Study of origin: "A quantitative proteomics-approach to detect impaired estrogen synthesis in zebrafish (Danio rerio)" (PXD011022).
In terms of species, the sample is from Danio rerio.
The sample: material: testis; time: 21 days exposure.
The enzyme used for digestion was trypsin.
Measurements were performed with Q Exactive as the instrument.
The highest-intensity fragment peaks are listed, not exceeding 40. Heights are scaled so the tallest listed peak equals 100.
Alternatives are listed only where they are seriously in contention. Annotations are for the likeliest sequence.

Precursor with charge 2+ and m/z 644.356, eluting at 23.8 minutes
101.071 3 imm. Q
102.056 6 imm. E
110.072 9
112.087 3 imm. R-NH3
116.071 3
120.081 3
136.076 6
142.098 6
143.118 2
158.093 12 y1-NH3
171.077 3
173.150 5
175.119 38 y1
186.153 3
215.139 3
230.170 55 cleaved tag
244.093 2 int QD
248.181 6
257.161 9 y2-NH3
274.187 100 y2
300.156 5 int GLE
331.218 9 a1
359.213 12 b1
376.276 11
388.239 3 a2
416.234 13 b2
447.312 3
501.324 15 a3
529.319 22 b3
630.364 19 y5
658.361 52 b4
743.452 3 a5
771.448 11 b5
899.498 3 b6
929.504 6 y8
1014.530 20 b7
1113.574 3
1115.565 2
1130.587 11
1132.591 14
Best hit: [TMT6plex]-EGLEIQDVR [confident]
Modified residues: a TMT 6/10/11-plex tag on the N-terminus
Molecular formula: C52[13C]4H95N14[15N]O19
Share of listed intensity explained: 82%
Backbone bonds with an ion: 8 of 8
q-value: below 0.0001
Protein: Nucleolin (ncl, F1R6L6)
Location: 314-322
Species: Danio rerio
Neutral mass: 1286.697 Da
Stretches of unproven order: none